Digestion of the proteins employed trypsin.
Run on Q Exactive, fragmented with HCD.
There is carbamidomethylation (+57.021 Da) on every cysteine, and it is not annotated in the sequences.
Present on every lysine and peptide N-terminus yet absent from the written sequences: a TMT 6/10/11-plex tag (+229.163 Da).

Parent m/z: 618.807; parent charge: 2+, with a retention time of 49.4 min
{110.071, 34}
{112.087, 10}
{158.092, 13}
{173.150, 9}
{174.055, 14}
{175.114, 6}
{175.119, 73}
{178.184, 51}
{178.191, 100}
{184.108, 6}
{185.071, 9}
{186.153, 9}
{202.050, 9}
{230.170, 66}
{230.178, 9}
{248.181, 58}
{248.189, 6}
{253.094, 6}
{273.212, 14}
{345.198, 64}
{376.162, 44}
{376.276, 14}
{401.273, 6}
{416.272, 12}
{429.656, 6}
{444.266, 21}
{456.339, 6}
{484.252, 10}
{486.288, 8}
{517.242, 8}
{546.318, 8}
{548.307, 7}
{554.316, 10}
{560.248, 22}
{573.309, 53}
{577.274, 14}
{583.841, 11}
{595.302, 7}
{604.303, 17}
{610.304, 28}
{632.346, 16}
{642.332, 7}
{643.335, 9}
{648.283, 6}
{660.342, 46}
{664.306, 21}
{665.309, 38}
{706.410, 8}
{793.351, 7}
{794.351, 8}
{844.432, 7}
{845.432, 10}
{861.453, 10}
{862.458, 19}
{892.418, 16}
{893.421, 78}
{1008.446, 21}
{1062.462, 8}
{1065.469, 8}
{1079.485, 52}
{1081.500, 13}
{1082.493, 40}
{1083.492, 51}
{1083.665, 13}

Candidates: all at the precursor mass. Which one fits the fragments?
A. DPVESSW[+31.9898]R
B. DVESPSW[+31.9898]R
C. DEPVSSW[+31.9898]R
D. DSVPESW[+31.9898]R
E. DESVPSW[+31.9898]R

Result: B, DVESPSW[+31.9898]R. Match counts for b and y ions: 4 for A, 10 for B, 4 for C, 4 for D and 6 for E.

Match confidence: probable
Assigned peaks: immonium R-NH3 at 112.087, y1-NH3 at 158.092, y1 at 175.119, cleaved tag at 230.170, b1 at 345.198, y2-NH3 at 376.162, a2 at 416.272, b2 at 444.266, y4-NH3 at 560.248, b3 at 573.309, y4 at 577.274, a4 at 632.346, b4-H2O at 642.332, b4 at 660.342, y5 at 664.306, y6 at 793.351, b6 at 844.432, y7 at 892.418